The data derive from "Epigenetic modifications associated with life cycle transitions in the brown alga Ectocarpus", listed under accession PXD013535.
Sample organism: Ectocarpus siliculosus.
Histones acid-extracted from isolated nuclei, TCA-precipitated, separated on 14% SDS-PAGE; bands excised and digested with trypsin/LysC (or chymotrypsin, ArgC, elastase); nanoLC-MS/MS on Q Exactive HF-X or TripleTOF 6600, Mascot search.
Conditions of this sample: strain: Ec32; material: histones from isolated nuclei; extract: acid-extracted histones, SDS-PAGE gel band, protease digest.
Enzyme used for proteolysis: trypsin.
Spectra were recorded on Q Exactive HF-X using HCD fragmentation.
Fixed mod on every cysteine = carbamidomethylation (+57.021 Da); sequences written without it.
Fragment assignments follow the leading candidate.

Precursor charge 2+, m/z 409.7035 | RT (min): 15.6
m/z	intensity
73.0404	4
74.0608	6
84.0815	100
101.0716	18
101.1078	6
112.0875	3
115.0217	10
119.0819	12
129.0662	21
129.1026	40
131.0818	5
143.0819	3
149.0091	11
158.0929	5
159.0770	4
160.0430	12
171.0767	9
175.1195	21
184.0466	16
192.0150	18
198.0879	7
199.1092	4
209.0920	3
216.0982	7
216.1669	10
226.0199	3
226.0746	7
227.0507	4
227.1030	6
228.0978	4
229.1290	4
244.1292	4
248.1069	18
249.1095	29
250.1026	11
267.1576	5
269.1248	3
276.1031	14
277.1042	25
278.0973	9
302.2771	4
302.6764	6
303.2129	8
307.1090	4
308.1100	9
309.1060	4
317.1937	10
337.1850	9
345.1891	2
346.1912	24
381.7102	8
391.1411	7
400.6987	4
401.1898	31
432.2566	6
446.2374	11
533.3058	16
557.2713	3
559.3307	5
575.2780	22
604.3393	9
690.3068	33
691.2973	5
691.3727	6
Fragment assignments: Imm-K-NH3 84.0815 | a1 101.1078 | Imm-R-NH3 112.0875 | y1-NH3 158.0929 | y1 175.1195 | b2-NH3 227.1030 | y2-NH3 229.1290 | b2 244.1292 | y3 317.1937 | precursor-H2O^2+ 400.6987 | precursor-NH3^2+ 401.1898 | y4 446.2374 | y5-H2O 557.2713 | y5 575.2780 | y6 690.3068
Candidate sequences:
#1 KDEEAAR 0.99
Modifications: none; Precursor error: -0.7 ppm; Taxon: Ectocarpus siliculosus; Order not shown by the fragments: none